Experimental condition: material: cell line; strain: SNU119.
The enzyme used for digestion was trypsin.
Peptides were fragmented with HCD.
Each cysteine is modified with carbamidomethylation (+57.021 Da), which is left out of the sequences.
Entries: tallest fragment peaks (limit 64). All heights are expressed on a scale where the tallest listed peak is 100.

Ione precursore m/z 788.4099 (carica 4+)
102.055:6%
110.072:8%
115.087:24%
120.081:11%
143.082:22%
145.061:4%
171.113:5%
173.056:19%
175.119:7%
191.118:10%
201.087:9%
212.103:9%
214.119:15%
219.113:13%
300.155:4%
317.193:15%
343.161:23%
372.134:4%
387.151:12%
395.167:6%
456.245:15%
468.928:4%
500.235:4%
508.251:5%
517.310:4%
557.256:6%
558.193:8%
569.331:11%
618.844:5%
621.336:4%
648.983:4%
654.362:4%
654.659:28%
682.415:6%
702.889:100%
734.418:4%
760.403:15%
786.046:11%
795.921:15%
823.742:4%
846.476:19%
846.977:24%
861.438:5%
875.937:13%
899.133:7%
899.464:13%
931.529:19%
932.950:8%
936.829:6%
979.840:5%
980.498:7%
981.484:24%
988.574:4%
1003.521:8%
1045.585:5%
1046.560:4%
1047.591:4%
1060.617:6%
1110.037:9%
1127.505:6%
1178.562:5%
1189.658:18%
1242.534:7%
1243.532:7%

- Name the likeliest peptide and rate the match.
  [Carbamyl]-VAELLLLHGAEPNCADPATLTRPVHDAAR (99%)

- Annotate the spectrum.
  {"y(1)": 175.12, "y(3)": 317.19, "y(11) 2+": 618.84, "y(12) 2+": 654.36, "y(13) 2+": 702.89, "y(13) 3+": 468.93, "y(14) 2+": 760.40, "y(15) 2+": 795.92, "y(16) 2+": 875.94, "y(17) 2+": 932.95, "y(18) 2+": 981.48, "y(18) 3+": 654.66, "y(21) 2+": 1110.04, "y(22) 2+": 1178.56, "y(22) 3+": 786.05, "y(23) 3+": 823.74, "y(25) 3+": 899.13, "y(26) 3+": 936.83, "y(27) 3+": 979.84, "y(28) 3+": 1003.52, "b(1)": 143.08, "b(2)": 214.12, "b(3)": 343.16, "b(4)": 456.25, "b(5)": 569.33, "b(6)": 682.42, "b(10)": 1060.62, "b(11)": 1189.66, "a(1)": 115.09, "int. AE": 201.09, "int. PN": 212.10, "int. PNC": 372.13, "int. HGAE": 395.17, "immonium E": 102.06, "immonium H": 110.07, "y(25) 3+ M+1": 899.46}

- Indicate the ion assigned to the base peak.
  The signal at m/z 702.889 corresponds to y(13) 2+, namely the last 13 residues (PATLTRPVHDAAR), charge 2+.

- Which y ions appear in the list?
  y1, y3, y11, y12, y13, y14, y15, y16, y17, y18, y21, y22, y23, y25, y26, y27 and y28.

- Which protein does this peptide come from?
  Cyclin-dependent kinase inhibitor 2A (CDKN2A, P42771), residues 59 to 87; number of other genes with the same peptide: 1.

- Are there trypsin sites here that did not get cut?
  None.